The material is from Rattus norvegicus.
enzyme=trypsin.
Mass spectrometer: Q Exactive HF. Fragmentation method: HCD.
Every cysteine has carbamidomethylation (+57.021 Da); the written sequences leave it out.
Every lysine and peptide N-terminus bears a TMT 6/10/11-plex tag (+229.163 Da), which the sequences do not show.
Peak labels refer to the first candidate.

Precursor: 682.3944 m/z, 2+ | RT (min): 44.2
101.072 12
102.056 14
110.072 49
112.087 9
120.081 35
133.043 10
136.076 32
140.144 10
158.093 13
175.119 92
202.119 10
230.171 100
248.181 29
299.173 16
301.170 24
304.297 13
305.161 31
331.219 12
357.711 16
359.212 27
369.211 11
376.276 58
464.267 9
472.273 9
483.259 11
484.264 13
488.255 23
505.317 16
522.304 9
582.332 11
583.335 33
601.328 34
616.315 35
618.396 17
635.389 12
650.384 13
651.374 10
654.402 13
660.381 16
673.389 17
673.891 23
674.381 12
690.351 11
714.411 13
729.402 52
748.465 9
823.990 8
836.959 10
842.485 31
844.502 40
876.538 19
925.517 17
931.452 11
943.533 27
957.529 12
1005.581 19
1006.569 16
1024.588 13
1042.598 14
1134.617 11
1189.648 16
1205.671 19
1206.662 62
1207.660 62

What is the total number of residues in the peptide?
The peptide has 9 residues.

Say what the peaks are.
175.119 = y1 +R; 522.304 = y4 +TVF; 635.389 = y5 +I; 748.465 = y6 +I; 876.538 = y7 +Q; 1005.581 = y8 +E; 359.212 = b1 +E; 488.255 = b2 +E; 616.315 = b3 +Q; 729.402 = b4 +I; 842.485 = b5 +I; 943.533 = b6 +T; 1042.598 = b7 +V; 158.093 = y1-NH3; 305.161 = y2-NH3; 925.517 = b6-H2O; 1024.588 = b7-H2O; 331.219 = a1; 673.389 = parent-H2O^2+; 673.891 = parent-NH3^2+; 101.072 = Imm-Q; 102.056 = Imm-E; 112.087 = Imm-R-NH3; 120.081 = Imm-F; 230.171 = cleaved tag

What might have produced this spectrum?
EEQIITVFR, very strong

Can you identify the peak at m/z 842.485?
m/z 842.485 is due to b5, that is, the first 5 residues (EEQII), charge 1+.

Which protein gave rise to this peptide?
Endoribonuclease LACTB2 (Lactb2, Q561R9), residues 221 to 229.

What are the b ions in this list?
b1, b2, b3, b4, b5, b6 and b7.

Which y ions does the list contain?
y1, y4, y5, y6, y7 and y8.